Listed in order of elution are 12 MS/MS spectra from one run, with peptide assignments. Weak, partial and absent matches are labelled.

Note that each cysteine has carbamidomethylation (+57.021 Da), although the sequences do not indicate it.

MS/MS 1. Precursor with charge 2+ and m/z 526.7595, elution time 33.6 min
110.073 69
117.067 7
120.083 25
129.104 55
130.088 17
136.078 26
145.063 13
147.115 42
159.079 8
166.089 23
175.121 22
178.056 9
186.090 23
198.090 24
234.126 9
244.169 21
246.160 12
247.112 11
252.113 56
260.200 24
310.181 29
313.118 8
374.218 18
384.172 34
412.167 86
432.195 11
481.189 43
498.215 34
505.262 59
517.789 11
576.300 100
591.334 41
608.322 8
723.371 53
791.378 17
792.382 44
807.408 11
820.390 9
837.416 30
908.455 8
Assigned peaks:
m/z 175.121: y1 +R
m/z 246.160: y2 +A
m/z 374.218: y3 +Q
m/z 505.262: y4 +M
m/z 576.300: y5 +A
m/z 723.371: y6 +F
m/z 837.416: y7 +N
m/z 908.455: y8 +A
m/z 145.063: b2 +GS
m/z 820.390: y7-17
m/z 198.090: b3-18
m/z 313.118: b4-17
m/z 117.067: a2
m/z 120.083: imm F
Interpretation: GSANFAMQAR - secure
Monoisotopic mass: 1051.4869 Da
Bonds covered: 8 of 9

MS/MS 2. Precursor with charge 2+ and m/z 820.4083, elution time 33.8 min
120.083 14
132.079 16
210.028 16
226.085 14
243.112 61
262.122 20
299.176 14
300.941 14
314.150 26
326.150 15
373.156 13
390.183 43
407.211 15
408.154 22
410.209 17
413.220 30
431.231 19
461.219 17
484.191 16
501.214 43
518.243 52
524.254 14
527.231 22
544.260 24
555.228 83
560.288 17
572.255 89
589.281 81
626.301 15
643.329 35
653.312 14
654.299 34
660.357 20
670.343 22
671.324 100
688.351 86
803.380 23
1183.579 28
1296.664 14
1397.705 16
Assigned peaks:
m/z 1183.579: y10
m/z 1296.664: y11 +I
m/z 1397.705: y12 +T
m/z 243.112: b2 +NQ
m/z 226.085: b2-17
m/z 326.150: b3-18
Interpretation: NQTIDYVETTRGDK - uncertain

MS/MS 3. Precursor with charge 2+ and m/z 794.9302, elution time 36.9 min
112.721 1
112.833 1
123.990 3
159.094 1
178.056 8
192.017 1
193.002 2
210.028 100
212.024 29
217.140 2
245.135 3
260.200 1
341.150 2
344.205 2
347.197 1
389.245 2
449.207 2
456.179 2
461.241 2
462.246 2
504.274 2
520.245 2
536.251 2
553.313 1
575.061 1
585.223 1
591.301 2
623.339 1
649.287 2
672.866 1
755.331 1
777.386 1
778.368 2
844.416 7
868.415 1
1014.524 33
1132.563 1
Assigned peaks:
m/z 591.301: y5
m/z 1132.563: y10
m/z 672.866: y12(2+) +VL
m/z 245.135: b2 +MI
m/z 344.205: b3 +V
m/z 217.140: a2
Interpretation: MIVLNNGQKPMSTR - probable
Monoisotopic mass: 1587.8225 Da
Bonds covered: 4 of 13
Protein: DUF262 domain-containing protein (CNY62_09885, A0A291KHV5)

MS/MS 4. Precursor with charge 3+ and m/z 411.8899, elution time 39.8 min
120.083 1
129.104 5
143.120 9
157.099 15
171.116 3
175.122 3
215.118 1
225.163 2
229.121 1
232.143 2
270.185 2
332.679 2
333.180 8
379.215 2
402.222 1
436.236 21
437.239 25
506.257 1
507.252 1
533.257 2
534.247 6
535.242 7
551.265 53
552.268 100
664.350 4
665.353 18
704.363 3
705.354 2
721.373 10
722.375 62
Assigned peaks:
m/z 379.215: y9(2+)
m/z 229.121: b2 +DI
m/z 534.247: b5 +TFG
m/z 704.363: b7 +IG
m/z 120.083: imm F
Interpretation: DITFGIGPAGTGK - probable
Monoisotopic mass: 1232.6401 Da
Bonds covered: 4 of 12

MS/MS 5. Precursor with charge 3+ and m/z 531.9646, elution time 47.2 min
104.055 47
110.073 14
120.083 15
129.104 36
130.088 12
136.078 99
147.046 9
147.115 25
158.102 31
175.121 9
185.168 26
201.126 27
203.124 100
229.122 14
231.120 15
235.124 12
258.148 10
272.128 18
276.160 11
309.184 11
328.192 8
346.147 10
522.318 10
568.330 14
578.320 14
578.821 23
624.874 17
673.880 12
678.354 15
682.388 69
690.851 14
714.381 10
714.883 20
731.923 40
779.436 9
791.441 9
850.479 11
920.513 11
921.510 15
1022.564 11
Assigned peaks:
m/z 147.115: y1 +K
m/z 276.160: y2 +E
m/z 779.436: y6
m/z 1022.564: y8 +DK
m/z 568.330: y9(2+) +L
m/z 624.874: y10(2+) +L
m/z 682.388: y11(2+) +D
m/z 731.923: y12(2+) +V
m/z 231.120: b2 +MV
m/z 346.147: b3 +D
m/z 129.104: y1-18
m/z 130.088: y1-17
m/z 258.148: y2-18
m/z 673.880: y11-17(2+)
m/z 203.124: a2
m/z 201.126: internal DL-28
m/z 229.122: internal DL
m/z 328.192: internal VDL
m/z 104.055: imm M
m/z 120.083: imm F
Interpretation: MVDLLDKEVFKEK - secure
Monoisotopic mass: 1592.8484 Da
Bonds covered: 8 of 12
Protein: Adenylosuccinate synthetase (purA, A0A1D2LGJ9)

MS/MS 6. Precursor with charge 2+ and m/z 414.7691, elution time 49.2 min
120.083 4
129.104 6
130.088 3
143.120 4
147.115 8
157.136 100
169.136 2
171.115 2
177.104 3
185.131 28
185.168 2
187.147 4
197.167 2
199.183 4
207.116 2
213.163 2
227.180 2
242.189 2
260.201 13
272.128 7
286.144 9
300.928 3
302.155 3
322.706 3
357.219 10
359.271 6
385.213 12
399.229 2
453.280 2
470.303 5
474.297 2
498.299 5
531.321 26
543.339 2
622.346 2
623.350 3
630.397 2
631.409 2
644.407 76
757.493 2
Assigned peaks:
m/z 147.115: y1 +K
m/z 260.201: y2 +L
m/z 359.271: y3 +V
m/z 474.297: y4 +D
m/z 531.321: y5 +G
m/z 644.407: y6 +L
m/z 322.706: y6(2+)
m/z 757.493: y7 +I
m/z 185.131: b2 +AI
m/z 129.104: y1-18
m/z 130.088: y1-17
m/z 242.189: y2-18
m/z 157.136: a2
m/z 143.120: internal LG-28
m/z 171.115: internal LG
m/z 185.168: internal VL-28
m/z 199.183: internal IL-28
m/z 213.163: internal VL
m/z 227.180: internal IL
m/z 272.128: internal GDV
m/z 286.144: internal LGD
m/z 385.213: internal LGDV
m/z 399.229: internal ILGD
Interpretation: AILGDVLK - secure
Monoisotopic mass: 827.5117 Da
Bonds covered: 7 of 7
Protein: Ribonuclease M5 (rnmV, A0A1D2L0G5)

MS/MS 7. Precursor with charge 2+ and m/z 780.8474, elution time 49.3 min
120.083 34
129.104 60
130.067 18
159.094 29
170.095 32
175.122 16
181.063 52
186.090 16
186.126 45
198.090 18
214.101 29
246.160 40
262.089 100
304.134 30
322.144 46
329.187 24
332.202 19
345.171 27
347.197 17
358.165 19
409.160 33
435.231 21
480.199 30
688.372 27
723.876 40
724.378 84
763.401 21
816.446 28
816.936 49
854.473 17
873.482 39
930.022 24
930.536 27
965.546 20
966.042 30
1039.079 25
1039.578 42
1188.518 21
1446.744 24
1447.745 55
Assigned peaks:
m/z 1188.518: y10
m/z 345.171: a2
m/z 159.094: imm W
Interpretation: WWEEGYDDVYAK - uncertain

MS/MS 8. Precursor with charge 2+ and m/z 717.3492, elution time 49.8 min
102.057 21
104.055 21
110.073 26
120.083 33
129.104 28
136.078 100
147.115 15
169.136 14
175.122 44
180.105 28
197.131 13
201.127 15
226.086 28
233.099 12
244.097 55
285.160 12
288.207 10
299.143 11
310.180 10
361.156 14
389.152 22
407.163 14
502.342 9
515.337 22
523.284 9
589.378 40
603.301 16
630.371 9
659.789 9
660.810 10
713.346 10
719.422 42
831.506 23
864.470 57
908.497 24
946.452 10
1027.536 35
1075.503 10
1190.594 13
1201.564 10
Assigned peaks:
m/z 175.122: y1 +R
m/z 515.337: y4 +IQV
m/z 630.371: y5 +D
m/z 864.470: y7 +FS
m/z 1027.536: y8 +Y
m/z 1190.594: y9 +Y
m/z 244.097: b2 +EN
m/z 407.163: b3 +Y
m/z 226.086: b2-18
m/z 389.152: b3-18
m/z 102.057: a1
m/z 120.083: imm F
m/z 136.078: imm Y
Interpretation: ENYYFSDIQVR - secure
Monoisotopic mass: 1432.6623 Da
Bonds covered: 6 of 10
Protein: Aryl-phospho-beta-d-glucosidase (bglH, A0A2X0QLW6)
Likely interfering peptide: VGYAHGQMTENELESTILR (3+, m/z 716.70): y2 288.207, y4 502.342, y5 589.378, b7 713.346, y7 831.506

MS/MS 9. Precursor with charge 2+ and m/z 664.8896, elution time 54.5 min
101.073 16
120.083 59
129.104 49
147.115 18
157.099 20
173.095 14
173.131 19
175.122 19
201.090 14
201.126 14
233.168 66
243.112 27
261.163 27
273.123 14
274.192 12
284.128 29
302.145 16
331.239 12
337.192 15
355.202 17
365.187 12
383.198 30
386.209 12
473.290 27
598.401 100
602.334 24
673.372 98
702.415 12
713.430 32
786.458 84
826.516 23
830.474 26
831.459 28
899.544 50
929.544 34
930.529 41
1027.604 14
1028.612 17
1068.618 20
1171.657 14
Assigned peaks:
m/z 147.115: y1 +K
m/z 331.239: y3 +LA
m/z 598.401: y6 +PGL
m/z 713.430: y7 +D
m/z 826.516: y8 +I
m/z 1068.618: y10 +NQ
m/z 261.163: b2 +FL
m/z 129.104: y1-18
m/z 201.126: y2-17
m/z 233.168: a2
m/z 383.198: internal IDPG
m/z 101.073: imm Q
m/z 120.083: imm F
Interpretation: FLNQIDPGLLAK - secure
Monoisotopic mass: 1327.7500 Da
Bonds covered: 6 of 11

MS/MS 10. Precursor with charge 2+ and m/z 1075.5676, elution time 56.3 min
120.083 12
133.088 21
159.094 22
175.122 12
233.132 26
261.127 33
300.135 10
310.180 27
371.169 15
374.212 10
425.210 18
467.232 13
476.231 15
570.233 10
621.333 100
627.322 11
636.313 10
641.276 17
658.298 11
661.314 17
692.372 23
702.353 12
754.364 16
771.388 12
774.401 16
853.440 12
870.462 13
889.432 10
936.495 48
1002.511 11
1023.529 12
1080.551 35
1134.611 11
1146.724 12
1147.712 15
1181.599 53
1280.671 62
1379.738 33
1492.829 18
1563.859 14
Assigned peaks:
m/z 310.180: y2 +YK
m/z 425.210: y3 +D
m/z 621.333: y5 +PV
m/z 692.372: y6 +A
m/z 936.495: y8 +PF
m/z 1023.529: y9 +S
m/z 1080.551: y10 +G
m/z 1181.599: y11 +T
m/z 1280.671: y12 +V
m/z 1379.738: y13 +V
m/z 1492.829: y14 +L
m/z 1563.859: y15 +A
m/z 658.298: b6
m/z 771.388: b7 +L
m/z 870.462: b8 +V
m/z 570.233: b5-17
m/z 641.276: b6-17
m/z 754.364: b7-17
m/z 853.440: b8-17
m/z 300.135: internal NGQ
m/z 627.322: internal PFAPVD
m/z 120.083: imm F
m/z 159.094: imm W
Interpretation: WTNGQALVVTGSPFAPVDYK - secure
Monoisotopic mass: 2149.0844 Da
Bonds covered: 12 of 19
Likely interfering peptide: FDPYINVDPGTMSPYQHGEVFVTDDGAETDLDLGHYER (4+, m/z 1075.75): y1 175.122, y3 467.232, b5 636.313, y5 661.314, y6 774.401, y7 889.432, y8 1002.511

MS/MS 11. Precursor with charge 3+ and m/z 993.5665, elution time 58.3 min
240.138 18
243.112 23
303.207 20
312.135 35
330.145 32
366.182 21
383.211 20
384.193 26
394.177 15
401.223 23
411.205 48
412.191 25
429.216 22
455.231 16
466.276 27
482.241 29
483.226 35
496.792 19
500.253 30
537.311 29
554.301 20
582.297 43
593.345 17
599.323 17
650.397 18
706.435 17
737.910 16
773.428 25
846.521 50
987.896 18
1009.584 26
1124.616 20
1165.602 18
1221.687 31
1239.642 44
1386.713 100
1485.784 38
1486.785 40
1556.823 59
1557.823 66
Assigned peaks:
m/z 496.792: y8(2+)
m/z 1221.687: y10 +TQ
m/z 593.345: b6
m/z 706.435: b7 +I
m/z 1165.602: b11
m/z 737.910: b14(2+) +PVI
m/z 773.428: b15(2+) +A
m/z 987.896: prec-17(3+)
Interpretation: HGTIALIEDNTPVIALVTQPHTQLQIR - probable
Monoisotopic mass: 2977.6349 Da
Bonds covered: 7 of 26
Protein: Glutamine--fructose-6-phosphate aminotransferase [isomerizing] (glmS, A0A1D2L2N9)

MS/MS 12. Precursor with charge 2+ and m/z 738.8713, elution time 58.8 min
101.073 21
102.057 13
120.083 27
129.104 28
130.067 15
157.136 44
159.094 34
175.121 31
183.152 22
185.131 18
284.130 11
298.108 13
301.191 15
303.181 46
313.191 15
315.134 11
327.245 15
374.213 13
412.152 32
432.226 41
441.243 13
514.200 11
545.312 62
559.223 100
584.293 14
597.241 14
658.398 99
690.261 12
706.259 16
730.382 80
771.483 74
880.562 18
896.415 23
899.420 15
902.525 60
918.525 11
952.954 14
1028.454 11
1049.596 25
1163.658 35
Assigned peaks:
m/z 175.121: y1 +R
m/z 303.181: y2 +Q
m/z 432.226: y3 +E
m/z 545.312: y4 +L
m/z 658.398: y5 +L
m/z 771.483: y6 +I
m/z 918.525: y7 +M(ox)
m/z 298.108: b3 +(pyro)-QGE
m/z 412.152: b4 +N
m/z 559.223: b5 +F
m/z 706.259: b6 +M(ox)
m/z 374.213: internal M(ox)IL
m/z 101.073: imm Q
m/z 102.057: imm E
m/z 120.083: imm F
Interpretation: (pyro)-QGENFM(ox)ILLEQR - secure
Monoisotopic mass: 1475.7079 Da
Bonds covered: 9 of 11
Protein: Small ribosomal subunit protein uS4 (rpsD, A0A1D2KMZ7)

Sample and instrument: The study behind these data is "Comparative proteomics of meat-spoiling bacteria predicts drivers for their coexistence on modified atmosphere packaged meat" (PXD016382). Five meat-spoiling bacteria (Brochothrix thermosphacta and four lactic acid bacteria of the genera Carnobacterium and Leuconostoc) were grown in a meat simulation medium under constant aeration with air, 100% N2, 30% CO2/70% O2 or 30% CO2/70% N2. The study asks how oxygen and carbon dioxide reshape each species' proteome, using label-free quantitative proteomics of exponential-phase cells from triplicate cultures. Sample details: material: bacterial cells; medium: meat simulation medium; time: exponential growth phase. Cleavage enzyme: trypsin. Fragmentation was carried out by HCD, with Q Exactive HF-X as the instrument.